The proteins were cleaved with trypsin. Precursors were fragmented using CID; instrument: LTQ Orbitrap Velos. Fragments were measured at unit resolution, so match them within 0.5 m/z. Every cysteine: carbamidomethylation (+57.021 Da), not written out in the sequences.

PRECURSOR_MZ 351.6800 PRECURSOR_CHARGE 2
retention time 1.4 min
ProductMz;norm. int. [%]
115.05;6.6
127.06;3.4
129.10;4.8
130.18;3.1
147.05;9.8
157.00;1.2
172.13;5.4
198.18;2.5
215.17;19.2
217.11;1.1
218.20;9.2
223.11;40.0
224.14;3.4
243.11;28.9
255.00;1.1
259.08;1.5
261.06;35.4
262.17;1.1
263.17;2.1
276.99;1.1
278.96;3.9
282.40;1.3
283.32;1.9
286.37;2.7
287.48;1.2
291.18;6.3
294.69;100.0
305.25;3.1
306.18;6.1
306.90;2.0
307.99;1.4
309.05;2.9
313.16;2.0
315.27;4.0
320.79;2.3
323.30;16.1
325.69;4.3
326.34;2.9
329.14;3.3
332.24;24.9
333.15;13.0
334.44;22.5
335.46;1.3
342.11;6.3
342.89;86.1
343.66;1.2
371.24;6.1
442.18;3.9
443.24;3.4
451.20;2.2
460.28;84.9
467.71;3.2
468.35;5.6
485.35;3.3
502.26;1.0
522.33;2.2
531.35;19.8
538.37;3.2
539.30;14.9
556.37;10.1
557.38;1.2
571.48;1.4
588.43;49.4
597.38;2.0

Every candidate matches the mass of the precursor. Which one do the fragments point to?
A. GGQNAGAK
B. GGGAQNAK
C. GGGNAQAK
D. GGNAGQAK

Option B: GGGAQNAK. Compare the matched b and y ions: 10 for A, 14 for B, 11 for C and 8 for D.

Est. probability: 99%
Annotated peaks: 147.05 [y1], 218.20 [y2], 332.24 [y3], 460.28 [y4], 531.35 [y5], 588.43 [y6], 294.69 [y6²⁺], 323.30 [y7²⁺], 115.05 [b2], 172.13 [b3], 243.11 [b4], 371.24 [b5], 485.35 [b6], 556.37 [b7], 129.10 [y1-H2O], 538.37 [b7-H2O], 539.30 [b7-NH3], 215.17 [a4], 342.89 [parent-H2O²⁺], 557.38 [b7 iso1]